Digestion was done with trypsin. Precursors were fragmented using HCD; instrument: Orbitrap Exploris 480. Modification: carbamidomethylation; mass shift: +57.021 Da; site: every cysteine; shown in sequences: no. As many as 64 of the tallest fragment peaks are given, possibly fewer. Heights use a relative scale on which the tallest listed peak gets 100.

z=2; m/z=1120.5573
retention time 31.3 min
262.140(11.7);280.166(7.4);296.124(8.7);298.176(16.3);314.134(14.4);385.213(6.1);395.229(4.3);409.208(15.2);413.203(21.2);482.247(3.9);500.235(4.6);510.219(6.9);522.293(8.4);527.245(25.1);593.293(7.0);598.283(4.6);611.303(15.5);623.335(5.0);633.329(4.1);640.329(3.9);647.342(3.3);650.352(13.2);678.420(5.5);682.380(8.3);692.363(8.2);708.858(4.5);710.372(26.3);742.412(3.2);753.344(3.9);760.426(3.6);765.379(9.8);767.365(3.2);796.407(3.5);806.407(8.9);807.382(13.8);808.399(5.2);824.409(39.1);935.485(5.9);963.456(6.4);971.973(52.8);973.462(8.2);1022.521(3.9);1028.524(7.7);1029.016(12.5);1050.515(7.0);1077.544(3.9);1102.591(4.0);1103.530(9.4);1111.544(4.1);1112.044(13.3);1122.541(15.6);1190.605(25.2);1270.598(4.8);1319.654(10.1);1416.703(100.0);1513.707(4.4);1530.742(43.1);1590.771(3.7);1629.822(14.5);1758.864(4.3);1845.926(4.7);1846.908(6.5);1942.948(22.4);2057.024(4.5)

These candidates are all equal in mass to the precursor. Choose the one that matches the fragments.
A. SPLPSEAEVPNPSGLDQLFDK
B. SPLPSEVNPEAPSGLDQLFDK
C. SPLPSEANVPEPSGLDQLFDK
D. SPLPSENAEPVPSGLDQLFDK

Option B. Matched fragment ions of the b and y series: 16 for A, 24 for B, 16 for C and 16 for D.

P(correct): 99%
Peak annotations: y(13) at 1416.703, y(18)++ at 971.973, y(14) at 1530.742, b(8) at 824.409, b(7) at 710.372, y(11) at 1190.605, int(PSEVN) at 527.245, y(18) at 1942.948, int(PSEV) at 413.203, b(3) at 298.176, b(6) at 611.303, y(3) at 409.208, y(15) at 1629.822, int(PSE) at 314.134, b(8)-NH3 at 807.382, p-NH3++ at 1112.044, y(5) at 650.352, y(2) at 262.140, y(12) at 1319.654, y(6) at 765.379, b(11)-H2O at 1103.530, b(8)-H2O at 806.407, int(PSE-H2O) at 296.124, y(4) at 522.293, a(7) at 682.380, b(7)-H2O at 692.363, y(19)++ at 1028.524, b(3)-H2O at 280.166, b(6)-H2O at 593.293, b(10) at 1050.515, y(18)-NH3++ at 963.456, y(8) at 935.485, int(PSGLDQ) at 598.283, y(13)++ at 708.858, y(14)-NH3 at 1513.707, y(16) at 1758.864, b(4) at 395.229, p-H2O++ at 1111.544, y(5)-NH3 at 633.329, y(9) at 1022.521, b(16) at 1590.771